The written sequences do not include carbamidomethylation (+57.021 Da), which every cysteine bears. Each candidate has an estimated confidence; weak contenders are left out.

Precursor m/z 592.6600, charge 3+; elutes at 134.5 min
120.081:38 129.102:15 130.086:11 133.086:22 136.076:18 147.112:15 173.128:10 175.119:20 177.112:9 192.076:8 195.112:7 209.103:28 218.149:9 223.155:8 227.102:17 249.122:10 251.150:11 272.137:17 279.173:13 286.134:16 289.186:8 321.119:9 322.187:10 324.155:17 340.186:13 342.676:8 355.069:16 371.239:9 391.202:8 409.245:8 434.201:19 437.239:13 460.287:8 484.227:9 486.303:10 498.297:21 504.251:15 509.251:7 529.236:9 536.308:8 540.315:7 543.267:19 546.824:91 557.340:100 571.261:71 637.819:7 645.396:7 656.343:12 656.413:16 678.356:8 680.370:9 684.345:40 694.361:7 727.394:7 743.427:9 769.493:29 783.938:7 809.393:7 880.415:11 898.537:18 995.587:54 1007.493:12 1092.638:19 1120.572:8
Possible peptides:
  (ac)-DYLHLPPEIVPATLR - 0.99
Theoretical neutral mass: 1774.9618 Da
Explained intensity: 65%
Bonds covered: 10 of 14
Protein: Small ribosomal subunit protein eS10 (RPS10, P46783)
Organism: Homo sapiens
Measured neutral mass: 1774.958 Da
Fragment ions:
120.081 38 ?
129.102 15 ?
130.086 11 ?
133.086 22 ?
136.076 18 imm Y
147.112 15 ?
173.128 10 ?
175.119 20 y1
177.112 9 ?
192.076 8 ?
195.112 7 internal-PP
209.103 28 ?
218.149 9 ?
223.155 8 internal-LH-28
227.102 17 internal-PE
249.122 10 ?
251.150 11 internal-LH
272.137 17 ?
279.173 13 y5^2+
286.134 16 b4^2+
289.186 8 ?
321.119 9 ?
322.187 10 ?
324.155 17 internal-PPE
340.186 13 internal-PEI
342.676 8 b5^2+
355.069 16 ?
371.239 9 y3-18
391.202 8 b6^2+
409.245 8 ?
434.201 19 ?
437.239 13 internal-LPPE
460.287 8 y4
484.227 9 ?
486.303 10 ?
498.297 21 y9^2+
504.251 15 b8^2+
509.251 7 ?
529.236 9 ?
536.308 8 internal-PPEIV
540.315 7 y5-17
543.267 19 ?
546.824 91 y10^2+
557.340 100 y5
571.261 71 b4
637.819 7 ?
645.396 7 ?
656.343 12 a5
656.413 16 y6
678.356 8 ?
680.370 9 ?
684.345 40 b5
694.361 7 b12^2+
727.394 7 ?
743.427 9 ?
769.493 29 y7
783.938 7 ?
809.393 7 ?
880.415 11 ?
898.537 18 y8
995.587 54 y9
1007.493 12 b8
1092.638 19 y10
1120.572 8 b9

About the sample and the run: This sample is of Homo sapiens origin. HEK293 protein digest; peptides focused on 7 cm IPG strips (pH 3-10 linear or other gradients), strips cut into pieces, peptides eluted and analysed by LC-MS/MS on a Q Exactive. Conditions of this sample: run type: fraction series; strain: HEK293; material: cells; dose: 250 µg peptide; fraction: 06. Digestion was done with trypsin. Fragment ions were generated by HCD.